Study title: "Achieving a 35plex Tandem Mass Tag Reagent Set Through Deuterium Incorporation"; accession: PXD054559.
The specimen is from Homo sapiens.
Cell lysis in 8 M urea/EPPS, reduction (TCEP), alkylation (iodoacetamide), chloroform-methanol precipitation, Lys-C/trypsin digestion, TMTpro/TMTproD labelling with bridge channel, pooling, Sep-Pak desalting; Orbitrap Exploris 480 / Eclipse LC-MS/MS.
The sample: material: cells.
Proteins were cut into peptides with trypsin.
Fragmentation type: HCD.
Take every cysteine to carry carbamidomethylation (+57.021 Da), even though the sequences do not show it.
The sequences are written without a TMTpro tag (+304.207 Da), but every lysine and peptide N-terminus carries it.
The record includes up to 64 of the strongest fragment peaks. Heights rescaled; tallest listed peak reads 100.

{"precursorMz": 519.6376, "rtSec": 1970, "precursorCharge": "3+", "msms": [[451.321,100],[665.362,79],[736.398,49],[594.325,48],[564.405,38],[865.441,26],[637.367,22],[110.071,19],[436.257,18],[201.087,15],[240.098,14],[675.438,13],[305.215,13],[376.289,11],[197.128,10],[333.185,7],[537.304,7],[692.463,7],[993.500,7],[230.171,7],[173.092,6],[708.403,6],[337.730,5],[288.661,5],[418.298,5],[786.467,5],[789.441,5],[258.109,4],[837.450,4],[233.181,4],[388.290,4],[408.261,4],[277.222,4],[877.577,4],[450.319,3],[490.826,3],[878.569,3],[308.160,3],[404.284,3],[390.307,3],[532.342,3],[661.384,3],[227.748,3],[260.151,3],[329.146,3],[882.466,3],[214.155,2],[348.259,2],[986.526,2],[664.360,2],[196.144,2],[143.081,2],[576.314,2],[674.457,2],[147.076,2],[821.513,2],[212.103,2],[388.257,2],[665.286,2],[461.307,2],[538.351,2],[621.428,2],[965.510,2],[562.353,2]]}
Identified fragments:
* 451.32 = y1
* 564.41 = y2
* 692.46 = y3
* 821.51 = y4
* 436.26 = b1
* 537.30 = b2
* 594.33 = b3
* 665.36 = b4
* 736.40 = b5
* 865.44 = b6
* 993.50 = b7
* 674.46 = y3-H2O
* 675.44 = y3-NH3
* 576.31 = b3-H2O
* 408.26 = a1
* 637.37 = a4
* 708.40 = a5
* 837.45 = a6
* 965.51 = a7
* 143.08 = internal AA
* 173.09 = internal AE-CO
* 201.09 = internal AE
* 240.10 = internal EQ-H2O
* 258.11 = internal EQ
* 329.15 = internal AEQ
* 305.22 = intact tag
Peptide candidates:
* MTGAAEQIK	firm
PTMs: only the fixed ones
Precursor error: +1.3 ppm
Explained intensity: 76%
Cleavage: one end was not made by the enzyme